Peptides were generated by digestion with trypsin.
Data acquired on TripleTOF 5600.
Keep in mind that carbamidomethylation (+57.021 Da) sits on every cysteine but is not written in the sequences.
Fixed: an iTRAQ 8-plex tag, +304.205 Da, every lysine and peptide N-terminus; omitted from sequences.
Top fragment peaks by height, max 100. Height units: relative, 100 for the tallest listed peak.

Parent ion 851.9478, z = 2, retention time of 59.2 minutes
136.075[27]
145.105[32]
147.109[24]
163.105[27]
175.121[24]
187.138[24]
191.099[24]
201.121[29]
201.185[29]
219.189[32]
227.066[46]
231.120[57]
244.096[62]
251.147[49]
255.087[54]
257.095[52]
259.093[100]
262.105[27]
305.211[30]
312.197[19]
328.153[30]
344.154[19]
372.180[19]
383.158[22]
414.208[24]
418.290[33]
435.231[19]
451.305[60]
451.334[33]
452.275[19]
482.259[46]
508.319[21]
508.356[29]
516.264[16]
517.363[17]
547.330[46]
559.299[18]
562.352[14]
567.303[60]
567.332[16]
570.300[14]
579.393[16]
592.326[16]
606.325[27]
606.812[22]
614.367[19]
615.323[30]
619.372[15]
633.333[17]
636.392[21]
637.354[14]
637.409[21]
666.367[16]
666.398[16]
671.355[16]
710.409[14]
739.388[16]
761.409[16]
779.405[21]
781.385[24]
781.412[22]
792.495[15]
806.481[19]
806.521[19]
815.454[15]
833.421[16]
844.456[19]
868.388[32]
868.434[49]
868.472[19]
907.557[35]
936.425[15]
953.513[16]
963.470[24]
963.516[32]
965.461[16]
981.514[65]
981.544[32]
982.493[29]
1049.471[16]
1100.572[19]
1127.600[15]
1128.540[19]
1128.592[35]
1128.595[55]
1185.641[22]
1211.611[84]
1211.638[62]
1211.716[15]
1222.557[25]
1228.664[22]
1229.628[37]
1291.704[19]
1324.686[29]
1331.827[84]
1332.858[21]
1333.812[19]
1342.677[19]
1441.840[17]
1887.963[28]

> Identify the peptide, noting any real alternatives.
1. FDVDSLFTLVEN	0.99

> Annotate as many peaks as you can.
244.096 -> y2-H2O, 262.105 -> y2, 305.211 -> cleaved tag, 452.275 -> b1, 567.303 -> b2, 666.367 -> b3, 781.412 -> b4, 868.434 -> b5, 953.513 -> a6, 963.516 -> b6-H2O, 981.514 -> b6, 1128.592 -> b7, 1211.638 -> b8-H2O, 1229.628 -> b8, 1324.686 -> b9-H2O

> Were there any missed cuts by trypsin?
Missed cleavages: none.